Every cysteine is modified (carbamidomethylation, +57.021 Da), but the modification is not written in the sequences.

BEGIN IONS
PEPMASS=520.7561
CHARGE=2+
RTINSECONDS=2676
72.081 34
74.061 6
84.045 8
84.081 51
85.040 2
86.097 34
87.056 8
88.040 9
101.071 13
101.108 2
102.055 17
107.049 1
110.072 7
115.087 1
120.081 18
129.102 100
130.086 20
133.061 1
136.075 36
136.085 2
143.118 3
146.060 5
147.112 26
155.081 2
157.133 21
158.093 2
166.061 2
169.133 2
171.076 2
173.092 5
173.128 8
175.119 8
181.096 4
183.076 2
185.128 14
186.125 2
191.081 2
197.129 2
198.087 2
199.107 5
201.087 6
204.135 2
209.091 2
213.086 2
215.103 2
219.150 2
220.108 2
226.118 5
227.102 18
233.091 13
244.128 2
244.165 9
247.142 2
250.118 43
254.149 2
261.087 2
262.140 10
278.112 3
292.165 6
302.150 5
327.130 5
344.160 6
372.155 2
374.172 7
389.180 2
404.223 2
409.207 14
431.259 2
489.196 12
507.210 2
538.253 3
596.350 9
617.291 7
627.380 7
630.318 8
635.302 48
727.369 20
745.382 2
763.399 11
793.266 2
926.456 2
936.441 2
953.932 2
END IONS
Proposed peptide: NYKPEFDK - 0.99
Elemental formula: C48H69N11O15 | Intensity explained: 58% | Bond coverage: 7 of 7 | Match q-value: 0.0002 | Source protein: Isocitrate dehydrogenase [NADP] (idh2, Q7ZUP6) | Location: 271-278 | Species: Danio rerio | Precursor neutral mass: 1039.498 Da
Explained peaks:
84.045,immonium E-H2O
84.081,immonium K-NH3
87.056,a1
88.040,immonium D
101.108,immonium K
102.055,immonium E
120.081,immonium F
129.102,y1-H2O
130.086,y1-NH3
136.075,immonium Y
147.112,y1
244.128,y2-H2O
250.118,a2
261.087,b2-NH3
262.140,y2
278.112,b2
374.172,int. PEF
389.180,b3-NH3
409.207,y3
489.196,int. PEFD
538.253,y4
617.291,y5-H2O
635.302,y5
745.382,y6-H2O
763.399,y6
926.456,y7

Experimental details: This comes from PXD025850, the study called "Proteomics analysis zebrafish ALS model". Sample: Danio rerio. The sample: material: whole larvae; time: 6 days post fertilization. Proteins were cut into peptides with trypsin. Run on Q Exactive.